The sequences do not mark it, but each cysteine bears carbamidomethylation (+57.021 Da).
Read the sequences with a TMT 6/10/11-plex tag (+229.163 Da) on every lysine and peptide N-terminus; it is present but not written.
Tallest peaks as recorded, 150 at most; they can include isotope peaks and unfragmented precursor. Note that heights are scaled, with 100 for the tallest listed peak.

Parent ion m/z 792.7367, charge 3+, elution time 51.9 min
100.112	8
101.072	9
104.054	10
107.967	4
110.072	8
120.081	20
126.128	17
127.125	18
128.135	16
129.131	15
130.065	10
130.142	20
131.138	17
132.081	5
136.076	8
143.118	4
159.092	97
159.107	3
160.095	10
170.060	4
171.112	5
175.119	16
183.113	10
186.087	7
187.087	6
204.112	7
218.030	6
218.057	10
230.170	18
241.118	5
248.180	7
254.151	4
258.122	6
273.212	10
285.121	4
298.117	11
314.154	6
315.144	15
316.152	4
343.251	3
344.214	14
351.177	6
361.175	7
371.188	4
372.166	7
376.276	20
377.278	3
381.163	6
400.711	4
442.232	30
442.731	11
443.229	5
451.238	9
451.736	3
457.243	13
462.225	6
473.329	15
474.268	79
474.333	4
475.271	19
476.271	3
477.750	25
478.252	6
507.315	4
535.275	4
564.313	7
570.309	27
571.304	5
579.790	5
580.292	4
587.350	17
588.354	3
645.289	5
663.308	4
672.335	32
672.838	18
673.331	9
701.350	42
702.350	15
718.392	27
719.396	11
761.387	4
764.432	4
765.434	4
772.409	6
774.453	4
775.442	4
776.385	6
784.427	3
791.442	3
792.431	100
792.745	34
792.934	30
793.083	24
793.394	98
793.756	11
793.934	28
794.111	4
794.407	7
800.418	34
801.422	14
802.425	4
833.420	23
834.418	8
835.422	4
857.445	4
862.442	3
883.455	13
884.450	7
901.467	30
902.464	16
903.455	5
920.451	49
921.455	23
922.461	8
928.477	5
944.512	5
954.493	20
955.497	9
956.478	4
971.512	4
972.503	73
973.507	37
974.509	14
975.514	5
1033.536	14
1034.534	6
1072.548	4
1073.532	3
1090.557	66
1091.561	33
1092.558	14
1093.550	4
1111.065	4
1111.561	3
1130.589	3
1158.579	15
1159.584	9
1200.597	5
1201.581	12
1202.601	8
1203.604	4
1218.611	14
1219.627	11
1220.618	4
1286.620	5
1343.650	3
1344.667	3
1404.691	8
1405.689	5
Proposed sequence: NPEMVTAWQGLSDMLPTTR (0.99)
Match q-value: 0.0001
From protein: Regulatory associated protein of MTOR, complex 1 (Rptor, D3ZDU2)
Residues: 1123-1141
Organism: Rattus norvegicus
Observed mass: 2375.188 Da
Interpreted peaks:
175.119 → y1+
474.268 → y4+
587.350 → y5+
718.392 → y6+
833.420 → y7+
920.451 → y8+
1033.536 → y9+
1090.557 → y10+
1218.611 → y11+
1404.691 → y12+
344.214 → b1+
570.309 → b3+
701.350 → b4+
800.418 → b5+
901.467 → b6+
972.503 → b7+
1158.579 → b8+
457.243 → y4-NH3+
1072.548 → y10-H2O+
1073.532 → y10-NH3+
1200.597 → y11-H2O+
1201.581 → y11-NH3+
883.455 → b6-H2O+
954.493 → b7-H2O+
944.512 → a7+
1130.589 → a8+
143.118 → int. GL-CO
171.112 → int. GL
186.087 → int. QG
258.122 → int. AW
315.144 → int. WQ
316.152 → int. LSD
372.166 → int. WQG
101.072 → Q immonium
104.054 → M immonium
159.092 → W immonium
230.170 → tag ion
126.128 → reporter ion
127.125 → reporter ion
128.135 → reporter ion
129.131 → reporter ion
130.142 → reporter ion
131.138 → reporter ion
160.095 → W immonium iso1
475.271 → y4+ iso1
476.271 → y4+ iso2
588.354 → y5+ iso1
702.350 → b4+ iso1
719.396 → y6+ iso1
801.422 → b5+ iso1
802.425 → b5+ iso2
834.418 → y7+ iso1
835.422 → y7+ iso2
902.464 → b6+ iso1
921.455 → y8+ iso1
922.461 → y8+ iso2
955.497 → b7-H2O+ iso1
973.507 → b7+ iso1
974.509 → b7+ iso2
975.514 → b7+ iso3
1034.534 → y9+ iso1
1091.561 → y10+ iso1
1092.558 → y10+ iso2
1159.584 → b8+ iso1
1405.689 → y12+ iso1

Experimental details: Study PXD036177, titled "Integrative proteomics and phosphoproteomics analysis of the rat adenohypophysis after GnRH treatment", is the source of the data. The origin of the sample is Rattus norvegicus. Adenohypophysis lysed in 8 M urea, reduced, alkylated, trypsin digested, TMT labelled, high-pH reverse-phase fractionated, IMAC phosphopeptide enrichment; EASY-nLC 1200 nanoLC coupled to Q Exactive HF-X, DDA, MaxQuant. Sample details: material: adenohypophysis; multiplexed conditions: negative control and GnRH (gonadorelin) treated. The protease used was trypsin. The method of fragmentation was HCD.